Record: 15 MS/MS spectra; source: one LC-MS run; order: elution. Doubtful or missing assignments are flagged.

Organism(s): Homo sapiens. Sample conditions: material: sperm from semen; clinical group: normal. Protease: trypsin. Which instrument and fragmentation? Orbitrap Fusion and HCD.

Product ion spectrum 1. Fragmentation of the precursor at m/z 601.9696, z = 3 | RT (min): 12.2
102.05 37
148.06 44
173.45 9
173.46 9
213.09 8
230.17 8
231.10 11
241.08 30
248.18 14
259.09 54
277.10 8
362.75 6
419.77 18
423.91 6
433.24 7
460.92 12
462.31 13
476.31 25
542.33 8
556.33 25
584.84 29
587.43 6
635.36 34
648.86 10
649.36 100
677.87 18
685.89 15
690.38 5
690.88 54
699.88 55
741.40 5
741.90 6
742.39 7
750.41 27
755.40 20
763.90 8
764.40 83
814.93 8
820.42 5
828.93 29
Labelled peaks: 148.06 (y1) | 277.10 (y2) | 587.43 (b1) | 362.75 (b2^2+) | 419.77 (b3^2+) | 476.31 (b4^2+) | 556.33 (b5^2+) | 584.84 (b6^2+) | 649.36 (b7^2+) | 699.88 (b8^2+) | 764.40 (b9^2+) | 828.93 (b10^2+) | 259.09 (y2-H2O) | 690.88 (b8-H2O^2+) | 755.40 (b9-H2O^2+) | 820.42 (b10-NH3^2+) | 213.09 (int(ET-H2O)) | 231.10 (int(ET)) | 102.05 (immonium E) | 230.17 (cleaved tag)
Possible peptides:
1) (tmt)-K(tmt)HNLC(cam)GETEEE | 99%

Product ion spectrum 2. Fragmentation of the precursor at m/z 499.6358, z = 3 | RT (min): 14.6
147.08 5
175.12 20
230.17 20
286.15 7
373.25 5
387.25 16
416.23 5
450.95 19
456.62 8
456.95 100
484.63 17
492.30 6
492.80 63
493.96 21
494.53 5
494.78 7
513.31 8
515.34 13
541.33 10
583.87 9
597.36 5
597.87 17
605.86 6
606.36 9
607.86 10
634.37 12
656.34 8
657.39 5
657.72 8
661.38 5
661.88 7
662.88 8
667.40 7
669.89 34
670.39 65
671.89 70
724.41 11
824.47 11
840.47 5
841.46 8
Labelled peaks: 147.08 (y1) | 513.31 (y4) | 724.41 (y6) | 605.86 (y8^2+) | 416.23 (b2) | 387.25 (b3^2+) | 492.80 (b5^2+) | 597.87 (b7^2+) | 286.15 (y2-NH3) | 667.40 (b8-NH3^2+) | 493.96 (precursor-NH3^3+) | 230.17 (cleaved tag)
Possible peptides:
1) (tmt)-GEK(tmt)PNPLRQ | 99%

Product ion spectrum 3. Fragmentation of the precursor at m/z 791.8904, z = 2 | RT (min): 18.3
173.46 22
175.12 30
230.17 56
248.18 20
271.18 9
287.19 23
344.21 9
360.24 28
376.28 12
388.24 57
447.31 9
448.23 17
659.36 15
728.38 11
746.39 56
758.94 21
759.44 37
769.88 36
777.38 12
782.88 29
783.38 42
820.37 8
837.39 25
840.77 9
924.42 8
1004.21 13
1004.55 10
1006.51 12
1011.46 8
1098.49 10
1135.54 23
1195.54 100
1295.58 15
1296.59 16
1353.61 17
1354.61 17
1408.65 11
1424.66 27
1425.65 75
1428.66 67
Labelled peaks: 175.12 (y1) | 448.23 (y3) | 837.39 (y6) | 924.42 (y7) | 1011.46 (y8) | 1098.49 (y9) | 1195.54 (y10) | 1296.59 (y11) | 287.19 (b1) | 388.24 (b2) | 659.36 (b5) | 746.39 (b6) | 1006.51 (b8) | 1135.54 (b9) | 1295.58 (b10) | 1408.65 (b11) | 271.18 (y2-NH3) | 820.37 (y6-NH3) | 728.38 (b6-H2O) | 360.24 (a2) | 782.88 (precursor-H2O^2+) | 783.38 (precursor-NH3^2+) | 230.17 (cleaved tag)
Possible peptides:
1) (tmt)-GTPSSSPYEC(cam)LR | 99%

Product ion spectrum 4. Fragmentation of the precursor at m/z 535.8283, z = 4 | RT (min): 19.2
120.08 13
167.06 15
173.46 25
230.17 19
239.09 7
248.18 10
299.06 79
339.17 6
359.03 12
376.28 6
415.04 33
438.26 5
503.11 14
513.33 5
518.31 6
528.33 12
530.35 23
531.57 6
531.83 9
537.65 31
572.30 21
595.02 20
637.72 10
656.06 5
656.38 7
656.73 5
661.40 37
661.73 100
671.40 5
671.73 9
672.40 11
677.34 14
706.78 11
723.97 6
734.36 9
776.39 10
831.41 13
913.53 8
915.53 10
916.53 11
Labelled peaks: none
Possible peptides: no confident match

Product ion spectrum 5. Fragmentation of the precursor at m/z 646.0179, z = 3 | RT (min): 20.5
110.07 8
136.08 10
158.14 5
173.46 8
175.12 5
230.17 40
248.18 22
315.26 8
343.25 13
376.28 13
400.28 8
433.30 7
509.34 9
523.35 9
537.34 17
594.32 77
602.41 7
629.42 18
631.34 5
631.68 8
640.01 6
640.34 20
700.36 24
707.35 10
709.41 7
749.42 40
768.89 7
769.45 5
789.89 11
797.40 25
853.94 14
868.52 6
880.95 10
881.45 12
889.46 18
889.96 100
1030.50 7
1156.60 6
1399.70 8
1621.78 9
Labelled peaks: none
Possible peptides: none found

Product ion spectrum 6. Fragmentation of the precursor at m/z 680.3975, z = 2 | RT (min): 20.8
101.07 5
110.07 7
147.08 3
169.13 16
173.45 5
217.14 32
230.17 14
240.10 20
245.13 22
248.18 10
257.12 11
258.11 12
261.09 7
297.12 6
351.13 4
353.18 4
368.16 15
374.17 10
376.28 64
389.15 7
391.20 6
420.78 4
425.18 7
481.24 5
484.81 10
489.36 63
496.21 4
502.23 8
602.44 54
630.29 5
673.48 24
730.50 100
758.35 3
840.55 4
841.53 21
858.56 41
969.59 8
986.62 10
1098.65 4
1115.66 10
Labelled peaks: 376.28 (y1) | 489.36 (y2) | 602.44 (y3) | 673.48 (y4) | 730.50 (y5) | 858.56 (y6) | 986.62 (y7) | 1115.66 (y8) | 245.13 (b2) | 374.17 (b3) | 502.23 (b4) | 630.29 (b5) | 758.35 (b7) | 841.53 (y6-NH3) | 969.59 (y7-NH3) | 217.14 (a2) | 240.10 (int(EQ-H2O)) | 257.12 (int(QQ)) | 258.11 (int(EQ)) | 261.09 (int(ME)) | 389.15 (int(MEQ)) | 101.07 (immonium Q) | 230.17 (cleaved tag)
Possible peptides:
1) LMEQQGALLK(tmt) | 99%

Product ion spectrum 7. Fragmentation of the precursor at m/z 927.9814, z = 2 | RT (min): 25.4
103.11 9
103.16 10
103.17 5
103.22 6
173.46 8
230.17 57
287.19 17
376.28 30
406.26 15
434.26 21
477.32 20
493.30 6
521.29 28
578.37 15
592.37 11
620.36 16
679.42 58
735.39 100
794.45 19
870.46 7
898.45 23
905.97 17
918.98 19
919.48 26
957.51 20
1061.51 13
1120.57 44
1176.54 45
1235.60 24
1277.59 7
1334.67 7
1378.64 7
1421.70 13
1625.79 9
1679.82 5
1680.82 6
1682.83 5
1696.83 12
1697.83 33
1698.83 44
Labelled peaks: 376.28 (y1) | 477.32 (y2) | 578.37 (y3) | 679.42 (y4) | 794.45 (y5) | 957.51 (y6) | 1120.57 (y7) | 1235.60 (y8) | 1334.67 (y9) | 1421.70 (y10) | 287.19 (b1) | 434.26 (b2) | 521.29 (b3) | 620.36 (b4) | 735.39 (b5) | 898.45 (b6) | 1061.51 (b7) | 1176.54 (b8) | 1277.59 (b9) | 1378.64 (b10) | 406.26 (a2) | 493.30 (a3) | 592.37 (a4) | 870.46 (a6) | 918.98 (precursor-H2O^2+) | 230.17 (cleaved tag) | 919.48 (precursor-H2O^2+ iso1)
Possible peptides:
1) (tmt)-GFSVDYYN(deam)TTTK(tmt) | 99%

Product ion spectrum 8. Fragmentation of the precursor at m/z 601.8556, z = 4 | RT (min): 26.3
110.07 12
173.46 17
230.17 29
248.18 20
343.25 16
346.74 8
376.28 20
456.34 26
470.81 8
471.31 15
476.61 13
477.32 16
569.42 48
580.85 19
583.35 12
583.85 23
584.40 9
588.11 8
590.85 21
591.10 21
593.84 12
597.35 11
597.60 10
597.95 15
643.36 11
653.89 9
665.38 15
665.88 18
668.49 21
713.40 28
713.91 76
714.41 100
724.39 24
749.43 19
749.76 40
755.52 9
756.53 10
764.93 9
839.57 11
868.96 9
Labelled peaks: 376.28 (y1) | 477.32 (y2) | 724.39 (y8^2+) | 868.96 (y11^2+) | 343.25 (b1) | 456.34 (b2) | 569.42 (b3) | 668.49 (b4) | 755.52 (b5) | 597.35 (precursor-H2O^4+) | 230.17 (cleaved tag) | 597.60 (precursor-H2O^4+ iso1)
Possible peptides:
1) (tmt)-LLIVSTTPYSEK(tmt)DTK(tmt) plus a sodium ion in place of a proton (+21.982 Da), site not determined | 90%

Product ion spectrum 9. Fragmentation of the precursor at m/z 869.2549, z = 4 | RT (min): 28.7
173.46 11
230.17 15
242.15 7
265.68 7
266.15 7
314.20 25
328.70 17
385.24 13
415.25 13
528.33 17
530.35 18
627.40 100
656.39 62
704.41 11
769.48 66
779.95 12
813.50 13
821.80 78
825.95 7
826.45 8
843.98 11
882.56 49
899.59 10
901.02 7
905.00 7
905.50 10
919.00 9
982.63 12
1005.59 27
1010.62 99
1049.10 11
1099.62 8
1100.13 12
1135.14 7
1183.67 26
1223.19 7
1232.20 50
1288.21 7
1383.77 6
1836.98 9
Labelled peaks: 530.35 (y3) | 265.68 (y3^2+) | 627.40 (y4) | 314.20 (y4^2+) | 813.50 (y6) | 779.95 (y11^2+) | 843.98 (y12^2+) | 1005.59 (y15^2+) | 1049.10 (y16^2+) | 1099.62 (y17^2+) | 1135.14 (y18^2+) | 1183.67 (y19^2+) | 1232.20 (y20^2+) | 821.80 (y20^3+) | 415.25 (b2) | 528.33 (b3) | 656.39 (b4) | 769.48 (b5) | 882.56 (b6) | 1010.62 (b7) | 1223.19 (y20-H2O^2+) | 982.63 (a7) | 242.15 (int(QI)) | 266.15 (int(PPA)) | 230.17 (cleaved tag) | 1100.13 (y17^2+ iso1)
Possible peptides:
1) (tmt)-GQIQLLQPPATSPLLQGSK(tmt)EDSVPPGK(tmt) selected as M+1 | 99%

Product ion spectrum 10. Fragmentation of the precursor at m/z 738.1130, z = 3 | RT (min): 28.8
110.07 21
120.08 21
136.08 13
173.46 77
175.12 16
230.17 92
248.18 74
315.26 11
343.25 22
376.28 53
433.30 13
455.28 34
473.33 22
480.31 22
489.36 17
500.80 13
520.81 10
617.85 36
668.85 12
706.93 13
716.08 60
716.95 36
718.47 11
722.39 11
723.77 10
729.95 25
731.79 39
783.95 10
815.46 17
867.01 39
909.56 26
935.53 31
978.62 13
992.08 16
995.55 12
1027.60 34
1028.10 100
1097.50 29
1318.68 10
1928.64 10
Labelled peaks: 376.28 (y1) | 433.30 (y2) | 718.47 (y5) | 978.62 (y7) | 867.01 (y11^2+) | 935.53 (y12^2+) | 343.25 (b1) | 480.31 (b2) | 617.85 (b6^2+) | 315.26 (a1) | 110.07 (immonium H) | 120.08 (immonium F) | 136.08 (immonium Y) | 230.17 (cleaved tag)
Possible peptides:
1) (tmt)-LHPYK(tmt)DFIATLGK(tmt) plus a sodium ion in place of a proton (+21.982 Da), site not determined | 90%

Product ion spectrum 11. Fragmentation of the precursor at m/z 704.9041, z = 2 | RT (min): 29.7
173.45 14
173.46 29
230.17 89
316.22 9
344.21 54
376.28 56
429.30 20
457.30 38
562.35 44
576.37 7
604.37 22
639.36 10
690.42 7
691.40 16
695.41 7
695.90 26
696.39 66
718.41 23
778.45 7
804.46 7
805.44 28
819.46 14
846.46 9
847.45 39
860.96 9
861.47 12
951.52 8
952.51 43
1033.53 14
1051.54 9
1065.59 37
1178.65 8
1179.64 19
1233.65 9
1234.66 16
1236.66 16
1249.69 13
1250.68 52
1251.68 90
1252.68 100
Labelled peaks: 376.28 (y1) | 562.35 (y2) | 691.40 (y3) | 805.44 (y4) | 952.51 (y5) | 1065.59 (y6) | 344.21 (b1) | 457.30 (b2) | 604.37 (b3) | 718.41 (b4) | 847.45 (b5) | 1033.53 (b6) | 316.22 (a1) | 429.30 (a2) | 576.37 (a3) | 690.42 (a4) | 819.46 (a5) | 695.90 (precursor-H2O^2+) | 696.39 (precursor-NH3^2+) | 230.17 (cleaved tag)
Possible peptides:
1) (tmt)-NLFNQ(deam)WK(tmt) | 98%

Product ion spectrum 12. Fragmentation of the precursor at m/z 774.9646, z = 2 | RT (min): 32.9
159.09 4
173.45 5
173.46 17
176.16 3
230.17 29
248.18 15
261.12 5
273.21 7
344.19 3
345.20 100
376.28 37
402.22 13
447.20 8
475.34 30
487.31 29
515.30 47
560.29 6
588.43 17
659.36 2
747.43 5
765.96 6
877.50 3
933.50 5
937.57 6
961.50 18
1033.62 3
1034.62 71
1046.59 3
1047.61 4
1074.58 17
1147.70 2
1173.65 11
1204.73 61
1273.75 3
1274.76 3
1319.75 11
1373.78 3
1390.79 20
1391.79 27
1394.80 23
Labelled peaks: 376.28 (y1) | 475.34 (y2) | 588.43 (y3) | 937.57 (y5) | 1034.62 (y6) | 1147.70 (y7) | 1204.73 (y8) | 345.20 (b1) | 402.22 (b2) | 515.30 (b3) | 961.50 (b6) | 1074.58 (b7) | 1173.65 (b8) | 487.31 (a3) | 933.50 (a6) | 1046.59 (a7) | 765.96 (precursor-H2O^2+) | 261.12 (int(PY)) | 447.20 (int(PYW)) | 560.29 (int(IPYW)) | 659.36 (int(PYWIV)) | 159.09 (immonium W) | 230.17 (cleaved tag)
Possible peptides:
1) (tmt)-N(deam)GIPYWIVK(tmt) | 99%

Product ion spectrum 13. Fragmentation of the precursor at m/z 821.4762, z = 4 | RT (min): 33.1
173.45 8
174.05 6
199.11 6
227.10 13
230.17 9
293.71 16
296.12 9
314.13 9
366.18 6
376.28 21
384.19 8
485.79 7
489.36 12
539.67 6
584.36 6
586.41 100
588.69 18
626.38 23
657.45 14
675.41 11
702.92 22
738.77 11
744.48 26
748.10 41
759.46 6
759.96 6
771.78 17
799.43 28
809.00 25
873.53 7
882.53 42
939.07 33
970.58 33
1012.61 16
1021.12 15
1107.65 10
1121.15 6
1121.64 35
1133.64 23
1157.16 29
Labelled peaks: 376.28 (y1) | 489.36 (y2) | 586.41 (y3) | 293.71 (y3^2+) | 657.45 (y4) | 744.48 (y5) | 873.53 (y6) | 970.58 (y7) | 485.79 (y7^2+) | 702.92 (b6^2+) | 759.46 (b7^2+) | 809.00 (b8^2+) | 539.67 (b8^3+) | 882.53 (b9^2+) | 588.69 (b9^3+) | 939.07 (b10^2+) | 626.38 (b10^3+) | 1012.61 (b11^2+) | 675.41 (b11^3+) | 1121.64 (b12^2+) | 748.10 (b12^3+) | 1157.16 (b13^2+) | 771.78 (b13^3+) | 199.11 (int(PE-CO)) | 227.10 (int(PE)) | 296.12 (int(PES-H2O)) | 314.13 (int(PES)) | 230.17 (cleaved tag) | 759.96 (b7^2+ iso1)
Possible peptides:
1) (tmt)-ESK(tmt)K(tmt)EDLVFIFW(diox)APESAPLK(tmt) | 90%

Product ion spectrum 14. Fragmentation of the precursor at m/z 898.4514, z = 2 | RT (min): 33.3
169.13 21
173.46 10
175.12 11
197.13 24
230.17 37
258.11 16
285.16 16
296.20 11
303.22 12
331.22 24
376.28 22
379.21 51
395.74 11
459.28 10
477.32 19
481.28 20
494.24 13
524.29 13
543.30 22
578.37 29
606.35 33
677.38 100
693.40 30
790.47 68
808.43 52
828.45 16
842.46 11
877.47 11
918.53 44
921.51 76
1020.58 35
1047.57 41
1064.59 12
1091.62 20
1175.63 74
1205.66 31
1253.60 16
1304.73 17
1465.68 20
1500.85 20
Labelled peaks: 175.12 (y1) | 379.21 (y3) | 494.24 (y4) | 1253.60 (y10) | 1465.68 (y12) | 331.22 (b1) | 543.30 (b3) | 842.46 (b5) | 303.22 (a1) | 230.17 (cleaved tag)
Possible peptides:
1) (tmt)-TPDWLVTMEN(deam)GFR | 99%

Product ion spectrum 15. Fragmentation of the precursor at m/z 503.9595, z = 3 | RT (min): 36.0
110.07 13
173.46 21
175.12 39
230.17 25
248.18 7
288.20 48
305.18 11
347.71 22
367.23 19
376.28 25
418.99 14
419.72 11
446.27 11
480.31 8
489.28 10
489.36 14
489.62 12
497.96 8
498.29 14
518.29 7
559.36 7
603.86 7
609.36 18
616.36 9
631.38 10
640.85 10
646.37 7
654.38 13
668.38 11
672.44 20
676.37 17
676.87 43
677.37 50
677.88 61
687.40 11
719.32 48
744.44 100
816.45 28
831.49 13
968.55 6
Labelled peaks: 175.12 (y1) | 446.27 (y4) | 559.36 (y5) | 672.44 (y6) | 616.36 (b3) | 687.40 (b4) | 497.96 (precursor-H2O^3+) | 230.17 (cleaved tag) | 498.29 (precursor-H2O^3+ iso1)
Possible peptides:
1) (tmt)-WSLAEIIGITR + a sodium ion in place of a proton (+21.982 Da) (site open) | 40%